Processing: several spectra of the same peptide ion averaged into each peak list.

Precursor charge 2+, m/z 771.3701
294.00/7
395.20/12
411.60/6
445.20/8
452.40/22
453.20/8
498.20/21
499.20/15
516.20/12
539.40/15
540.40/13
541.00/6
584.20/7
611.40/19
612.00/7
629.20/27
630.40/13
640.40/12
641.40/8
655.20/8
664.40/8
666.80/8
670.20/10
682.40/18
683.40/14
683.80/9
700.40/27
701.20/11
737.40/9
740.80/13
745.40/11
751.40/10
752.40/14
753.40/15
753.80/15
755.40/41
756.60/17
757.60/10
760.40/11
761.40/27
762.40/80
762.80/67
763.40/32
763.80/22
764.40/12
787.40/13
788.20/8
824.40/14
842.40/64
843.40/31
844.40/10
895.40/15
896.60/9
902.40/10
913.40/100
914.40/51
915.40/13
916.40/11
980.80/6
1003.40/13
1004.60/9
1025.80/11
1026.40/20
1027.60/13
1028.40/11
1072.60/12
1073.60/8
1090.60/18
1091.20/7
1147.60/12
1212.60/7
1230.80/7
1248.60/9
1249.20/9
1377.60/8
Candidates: {"SLEDAIASDTSGTFK": 0.99}
Modifications: none | Formula: C65H104N16O27 | Calculated monoisotopic mass: 1540.7257 Da | Matched intensity: 60% | Cleavages seen: 11 of 14 | Stretches of unproven order: S1-E3, F14-K15
Marked peaks:
  294.00 y2
  395.20 y3
  452.40 y4
  539.40 y5
  640.40 y6
  755.40 y7
  842.40 y8
  913.40 y9
  1026.40 y10
  1212.60 y12
  445.20 b4
  516.20 b5
  629.20 b6
  700.40 b7
  787.40 b8
  902.40 b9
  1003.40 b10
  1090.60 b11
  1147.60 b12
  1248.60 b13
  737.40 y7-H2O
  824.40 y8-H2O
  498.20 b5-H2O
  611.40 b6-H2O
  682.40 b7-H2O
  1072.60 b11-H2O
  1230.80 b13-H2O
  1377.60 b14-H2O
  762.40 prec-H2O++
  453.20 y4 13C
  756.60 y7 13C
  843.40 y8 13C
  914.40 y9 13C
  1004.60 b10 13C
  1027.60 y10 13C
  1073.60 b11-H2O 13C

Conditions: Species of origin: Danio rerio. The fragmentation method was CID. The fragment scans are low resolution (about ±0.5 m/z).